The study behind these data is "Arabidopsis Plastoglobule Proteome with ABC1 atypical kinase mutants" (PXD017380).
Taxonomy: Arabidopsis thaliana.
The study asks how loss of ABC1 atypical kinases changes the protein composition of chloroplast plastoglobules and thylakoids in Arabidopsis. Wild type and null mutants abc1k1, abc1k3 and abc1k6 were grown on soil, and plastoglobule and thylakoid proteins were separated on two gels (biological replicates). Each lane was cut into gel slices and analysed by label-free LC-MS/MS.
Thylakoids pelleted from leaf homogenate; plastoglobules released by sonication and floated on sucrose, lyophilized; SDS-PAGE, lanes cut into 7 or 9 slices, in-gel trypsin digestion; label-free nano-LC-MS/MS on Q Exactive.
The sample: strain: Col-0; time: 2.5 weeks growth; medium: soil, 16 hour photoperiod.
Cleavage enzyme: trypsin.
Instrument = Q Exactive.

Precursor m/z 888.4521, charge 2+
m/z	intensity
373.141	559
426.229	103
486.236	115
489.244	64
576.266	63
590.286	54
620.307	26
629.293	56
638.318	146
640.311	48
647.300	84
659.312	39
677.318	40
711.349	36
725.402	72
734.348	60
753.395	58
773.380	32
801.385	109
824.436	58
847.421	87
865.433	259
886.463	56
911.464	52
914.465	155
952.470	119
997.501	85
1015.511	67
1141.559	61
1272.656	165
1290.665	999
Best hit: GEWLPGLASPDYLTGSL
Estimated probability: 90%
Other contenders: none close
Modified residues: none | Molecular formula: C82H122N18O26 | Theoretical neutral mass: 1774.8778 Da | Explained intensity: 53% | From protein: Chlorophyll a-b binding protein 4, chloroplastic (LHCA4, P27521) | Protein's organism: Arabidopsis thaliana | Precursor neutral mass: 1774.890 Da | Order taken from the database: G1-L4, P5-G6, P10-L17
Fragment ions:
486.24 b4
590.29 int. PDYLT
640.31 b6
725.40 a7
753.40 b7
824.44 b8
847.42 y8-H2O
865.43 y8
911.46 b9
952.47 y9
1272.66 y13-H2O
1290.67 y13